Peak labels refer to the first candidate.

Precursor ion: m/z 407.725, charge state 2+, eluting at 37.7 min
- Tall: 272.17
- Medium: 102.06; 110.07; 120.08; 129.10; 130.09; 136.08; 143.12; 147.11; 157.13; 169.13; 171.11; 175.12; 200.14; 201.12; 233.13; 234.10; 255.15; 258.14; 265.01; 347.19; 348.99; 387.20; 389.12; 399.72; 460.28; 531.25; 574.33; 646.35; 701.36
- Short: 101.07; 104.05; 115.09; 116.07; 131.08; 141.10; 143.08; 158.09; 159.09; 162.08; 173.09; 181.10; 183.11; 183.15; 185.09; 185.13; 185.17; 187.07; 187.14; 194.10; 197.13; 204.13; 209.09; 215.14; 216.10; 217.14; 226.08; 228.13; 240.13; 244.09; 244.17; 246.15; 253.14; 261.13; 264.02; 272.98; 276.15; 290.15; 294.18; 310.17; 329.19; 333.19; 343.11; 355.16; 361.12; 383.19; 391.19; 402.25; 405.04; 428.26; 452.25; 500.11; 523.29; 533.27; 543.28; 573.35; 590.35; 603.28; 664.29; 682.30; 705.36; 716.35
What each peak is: 143.12 [a2]; 158.09 [y1-NH3]; 171.11 [b2]; 175.12 [y1]; 228.13 [int(GIG)]; 240.13 [int(IGS-H2O)]; 255.15 [y2-NH3]; 258.14 [int(IGS)]; 272.17 [y2]; 387.20 [y3]; 531.25 [y5]; 543.28 [b6]; 701.36 [y7]
ID: LGIGSDPR (98%)
Mods: none
Elemental formula: C34H59N11O12
Theoretical neutral mass: 813.4345 Da
Bond coverage: 6 of 7
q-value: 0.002
Residues the ladder does not order: G4-S5

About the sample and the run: Digested with trypsin. Acquired on Q Exactive HF with HCD.